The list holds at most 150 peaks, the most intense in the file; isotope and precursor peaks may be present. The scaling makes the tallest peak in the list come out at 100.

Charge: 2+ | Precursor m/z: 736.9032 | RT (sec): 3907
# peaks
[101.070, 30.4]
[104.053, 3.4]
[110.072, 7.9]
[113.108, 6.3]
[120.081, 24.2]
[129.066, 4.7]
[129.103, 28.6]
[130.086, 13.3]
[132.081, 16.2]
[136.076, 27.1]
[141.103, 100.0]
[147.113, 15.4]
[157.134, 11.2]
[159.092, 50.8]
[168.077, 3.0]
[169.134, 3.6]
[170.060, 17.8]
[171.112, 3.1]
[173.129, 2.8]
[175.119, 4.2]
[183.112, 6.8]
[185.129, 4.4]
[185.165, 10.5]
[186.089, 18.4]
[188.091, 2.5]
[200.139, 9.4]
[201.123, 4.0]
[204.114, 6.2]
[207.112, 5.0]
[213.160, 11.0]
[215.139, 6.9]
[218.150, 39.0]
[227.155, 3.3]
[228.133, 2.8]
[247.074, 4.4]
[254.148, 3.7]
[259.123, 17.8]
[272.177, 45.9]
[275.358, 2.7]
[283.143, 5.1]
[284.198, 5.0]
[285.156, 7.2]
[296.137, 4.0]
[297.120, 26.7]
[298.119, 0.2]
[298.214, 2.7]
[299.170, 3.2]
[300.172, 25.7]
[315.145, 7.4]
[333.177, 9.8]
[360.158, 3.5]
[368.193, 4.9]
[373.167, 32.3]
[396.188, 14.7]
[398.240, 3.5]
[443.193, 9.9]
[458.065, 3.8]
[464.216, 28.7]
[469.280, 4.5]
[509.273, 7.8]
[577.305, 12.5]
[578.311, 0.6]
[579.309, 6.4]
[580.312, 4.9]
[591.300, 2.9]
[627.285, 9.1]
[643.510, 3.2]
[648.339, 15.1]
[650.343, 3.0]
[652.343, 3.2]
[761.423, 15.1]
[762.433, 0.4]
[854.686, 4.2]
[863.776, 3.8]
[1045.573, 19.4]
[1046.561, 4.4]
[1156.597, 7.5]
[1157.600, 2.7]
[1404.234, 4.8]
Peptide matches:
1. LWQGQVLAIMDAK 99%
Modifications: none; Molecular formula: C67H109N17O18S; Intensity explained: 44%; Cleavages seen: 9 of 12; Protein: Universal bacterial protein YeaZ (yeaZ, A0A0B7GSZ8); Residues: 104-116; Measured neutral mass: 1471.792 Da
Ions assigned: y1 = 147.113, y2 = 218.150, y3 = 333.177, y4 = 464.216, y5 = 577.305, y6 = 648.339, y7 = 761.423, y10 = 1045.573, b2 = 300.172, y1-H2O = 129.103, y1-NH3 = 130.086, y2-H2O = 200.139, y2-NH3 = 201.123, y11-NH3 = 1156.597, a2 = 272.177, internal-VLA = 284.198, internal-GQV = 285.156, internal-LAI = 298.214, internal-IMD = 360.158, internal-GQVL = 398.240, imm Q = 101.070, imm M = 104.053, imm W = 159.092, y5 M+1 = 578.311, y7 M+1 = 762.433, y11-NH3 M+1 = 1157.600

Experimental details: Recorded for this sample: material: cell pellet. Digestion of the proteins employed trypsin. Analysis was carried out on Q Exactive.